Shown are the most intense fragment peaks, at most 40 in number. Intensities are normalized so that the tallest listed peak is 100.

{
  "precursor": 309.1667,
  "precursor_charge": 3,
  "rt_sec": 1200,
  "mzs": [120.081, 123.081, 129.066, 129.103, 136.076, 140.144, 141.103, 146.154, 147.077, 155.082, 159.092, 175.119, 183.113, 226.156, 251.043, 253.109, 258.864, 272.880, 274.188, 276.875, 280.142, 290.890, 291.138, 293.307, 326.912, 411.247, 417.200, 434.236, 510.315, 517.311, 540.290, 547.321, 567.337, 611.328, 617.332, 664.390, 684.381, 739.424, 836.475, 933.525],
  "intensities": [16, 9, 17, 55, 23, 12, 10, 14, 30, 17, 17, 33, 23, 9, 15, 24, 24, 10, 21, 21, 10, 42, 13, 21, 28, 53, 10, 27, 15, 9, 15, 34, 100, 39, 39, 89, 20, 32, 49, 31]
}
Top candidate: SSSPGVHVR (99%)
Formula: C38H64N14O13
Error: +0.6 ppm
Explained intensity: 32%
Order not shown by the fragments: none
Assignments: 147.077 is a2, 175.119 is y1, 274.188 is y2, 411.247 is y3, 510.315 is y4, 567.337 is y5, 664.390 is y6

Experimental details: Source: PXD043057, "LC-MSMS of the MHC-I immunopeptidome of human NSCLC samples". Taxonomy: Homo sapiens. Conditions of this sample: material: lung tumor tissue; clinical group: non-small cell lung carcinoma; extract: MHC class I immunoprecipitation (W6/32), eluted peptides. The experiment did not involve protease digestion of the sample. Instrument: orbitrap.